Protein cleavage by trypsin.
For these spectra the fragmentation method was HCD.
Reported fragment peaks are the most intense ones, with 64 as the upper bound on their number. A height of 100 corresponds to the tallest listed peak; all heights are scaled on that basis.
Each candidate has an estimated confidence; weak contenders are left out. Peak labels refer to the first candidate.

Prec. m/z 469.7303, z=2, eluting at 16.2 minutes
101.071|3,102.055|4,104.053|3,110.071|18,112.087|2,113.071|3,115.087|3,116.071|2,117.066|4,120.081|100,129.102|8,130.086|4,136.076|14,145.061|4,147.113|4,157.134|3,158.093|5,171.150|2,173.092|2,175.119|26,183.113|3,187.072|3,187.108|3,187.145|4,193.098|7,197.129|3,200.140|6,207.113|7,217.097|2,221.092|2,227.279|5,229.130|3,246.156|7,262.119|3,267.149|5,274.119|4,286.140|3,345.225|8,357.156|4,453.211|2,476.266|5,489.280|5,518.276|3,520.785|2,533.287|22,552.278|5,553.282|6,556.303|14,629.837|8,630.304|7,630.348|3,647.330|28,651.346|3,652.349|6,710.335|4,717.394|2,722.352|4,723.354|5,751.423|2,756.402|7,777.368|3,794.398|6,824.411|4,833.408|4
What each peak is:
104.05 Imm-M
112.09 Imm-R-17
117.07 a2
120.08 Imm-F
145.06 b2
158.09 y1-17
175.12 y1
229.13 y2-17
246.16 y2
262.12 FN internal
267.15 y5^2
274.12 b3-18
345.23 y3
476.27 y4
533.29 y5
630.30 y6-17
647.33 y6
777.37 y7-17
794.40 y7
Assignment: GSFNGMVAR
Confidence: 0.99
Other contenders: none in contention
Elemental formula: C39H63N13O12S
Theoretical neutral mass: 937.4440 Da
Mass error: +2.2 ppm
Matched intensity: 54%
Bonds covered: 7 of 8
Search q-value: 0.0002
Precursor neutral mass: 937.446 Da